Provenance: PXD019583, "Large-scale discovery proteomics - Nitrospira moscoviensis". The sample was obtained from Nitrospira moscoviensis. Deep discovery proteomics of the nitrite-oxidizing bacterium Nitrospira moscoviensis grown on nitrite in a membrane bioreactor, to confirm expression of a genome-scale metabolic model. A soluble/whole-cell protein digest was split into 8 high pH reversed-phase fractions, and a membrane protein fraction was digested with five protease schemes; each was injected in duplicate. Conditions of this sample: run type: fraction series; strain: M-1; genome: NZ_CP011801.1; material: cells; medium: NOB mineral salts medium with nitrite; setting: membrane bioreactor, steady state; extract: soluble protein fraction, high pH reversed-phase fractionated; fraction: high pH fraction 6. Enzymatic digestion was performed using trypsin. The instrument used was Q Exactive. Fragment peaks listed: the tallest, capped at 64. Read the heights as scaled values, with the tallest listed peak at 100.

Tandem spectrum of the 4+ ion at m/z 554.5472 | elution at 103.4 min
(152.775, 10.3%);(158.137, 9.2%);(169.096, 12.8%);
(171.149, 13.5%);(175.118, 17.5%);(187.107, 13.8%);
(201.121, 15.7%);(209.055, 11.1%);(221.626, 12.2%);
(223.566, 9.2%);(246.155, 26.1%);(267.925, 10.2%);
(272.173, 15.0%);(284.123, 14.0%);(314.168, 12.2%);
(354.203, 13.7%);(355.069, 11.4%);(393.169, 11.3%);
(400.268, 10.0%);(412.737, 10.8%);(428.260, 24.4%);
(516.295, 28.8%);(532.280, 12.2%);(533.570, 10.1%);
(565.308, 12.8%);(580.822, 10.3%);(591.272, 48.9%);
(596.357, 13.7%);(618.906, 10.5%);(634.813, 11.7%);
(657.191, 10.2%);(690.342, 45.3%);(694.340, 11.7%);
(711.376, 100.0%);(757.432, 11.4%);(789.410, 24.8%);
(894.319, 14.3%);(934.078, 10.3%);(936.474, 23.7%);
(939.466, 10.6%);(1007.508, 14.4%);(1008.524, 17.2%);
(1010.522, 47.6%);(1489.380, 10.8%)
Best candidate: RLGTPADIADVVAFVVSEEAR, 0.99
Mods: none; Elemental formula: C97H159N27O32; Calculated monoisotopic mass: 2214.1644 Da; Cleavages seen: 11 of 20; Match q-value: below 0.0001; Protein match: Putative oxidoreductase (NITMOv2_0018, A0A0K2G7A5); Protein's organism: Nitrospira moscoviensis
Interpreted peaks: 175.118 = y(1); 246.155 = y(2); 591.272 = y(5); 690.342 = y(6); 789.410 = y(7); 936.474 = y(8); 1007.508 = y(9); 428.260 = b(4); 711.376 = b(7); 412.737 = b(8)^2+; 1010.522 = b(10); 400.268 = a(4); 169.096 = int. PA; 187.107 = int. VS; 284.123 = int. PAD; 314.168 = int. DVV